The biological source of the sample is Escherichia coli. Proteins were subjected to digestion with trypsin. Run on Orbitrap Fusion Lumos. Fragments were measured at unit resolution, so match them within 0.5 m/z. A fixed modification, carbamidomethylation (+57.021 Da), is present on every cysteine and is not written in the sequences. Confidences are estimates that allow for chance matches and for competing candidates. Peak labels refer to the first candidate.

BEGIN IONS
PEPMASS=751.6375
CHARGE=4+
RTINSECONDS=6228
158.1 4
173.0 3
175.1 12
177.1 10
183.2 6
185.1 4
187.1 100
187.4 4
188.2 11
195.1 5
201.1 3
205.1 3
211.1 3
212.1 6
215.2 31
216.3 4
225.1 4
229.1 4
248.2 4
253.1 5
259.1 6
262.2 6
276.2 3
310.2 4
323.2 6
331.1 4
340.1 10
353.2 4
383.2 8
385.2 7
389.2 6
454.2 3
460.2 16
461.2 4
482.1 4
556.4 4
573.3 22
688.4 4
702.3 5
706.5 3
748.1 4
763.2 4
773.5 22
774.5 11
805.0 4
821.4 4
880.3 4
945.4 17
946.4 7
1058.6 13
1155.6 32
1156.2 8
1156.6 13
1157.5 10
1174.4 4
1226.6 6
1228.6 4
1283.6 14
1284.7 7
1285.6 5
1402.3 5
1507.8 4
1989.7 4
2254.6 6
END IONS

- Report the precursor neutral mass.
  First m/z − 1.00728, then × 4: 3002.521 Da.

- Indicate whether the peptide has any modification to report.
  Modifications to report: none.

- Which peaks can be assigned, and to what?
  {"y1": 175.1, "y2": 276.2, "y3": 389.2, "y3^2": 195.1, "y4": 460.2, "y5": 573.3, "y6": 702.3, "y7": 773.5, "y9": 945.4, "y10": 1058.6, "y11": 1155.6, "y13": 1283.6, "y15": 1507.8, "b2": 215.2, "b4": 385.2, "y1-NH3": 158.1, "y2-NH3": 259.1, "y5-NH3": 556.4, "b3-H2O": 310.2, "a2": 187.1, "y4 13C": 461.2, "y7 13C": 774.5, "y9 13C": 946.4, "y13 13C": 1284.7}

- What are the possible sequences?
  TIIGFGSPNKAGTHDSHGAPLGDAEIALTR, secure

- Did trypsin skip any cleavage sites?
  No cut occurred after K10, so the count is 1.

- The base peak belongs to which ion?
  What appears at m/z 187.1 is a2, namely the first 2 residues (TI), charge 1+, minus CO.